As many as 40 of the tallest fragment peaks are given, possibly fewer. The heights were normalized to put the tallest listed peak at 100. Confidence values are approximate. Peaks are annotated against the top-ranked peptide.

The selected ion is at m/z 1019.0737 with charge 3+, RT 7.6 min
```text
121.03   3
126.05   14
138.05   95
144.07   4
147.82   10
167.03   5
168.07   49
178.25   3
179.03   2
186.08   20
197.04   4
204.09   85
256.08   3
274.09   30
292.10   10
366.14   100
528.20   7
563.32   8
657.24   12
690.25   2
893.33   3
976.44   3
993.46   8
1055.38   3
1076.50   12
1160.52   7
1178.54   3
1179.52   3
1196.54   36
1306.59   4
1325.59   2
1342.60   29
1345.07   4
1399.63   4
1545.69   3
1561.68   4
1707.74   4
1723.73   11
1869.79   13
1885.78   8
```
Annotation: -
Peptide candidates: no reliable match
Neutral mass: 3054.199 Da

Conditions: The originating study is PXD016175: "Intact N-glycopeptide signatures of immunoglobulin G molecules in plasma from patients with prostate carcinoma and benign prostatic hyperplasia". Sampled organism(s): Homo sapiens. Recorded for this sample: material: blood plasma, purified IgG; clinical group: benign prostatic hyperplasia; extract: HILIC N-glycopeptide enrichment. The proteins were cleaved with trypsin. Fragmentation was carried out by HCD, with Orbitrap Fusion Lumos as the instrument.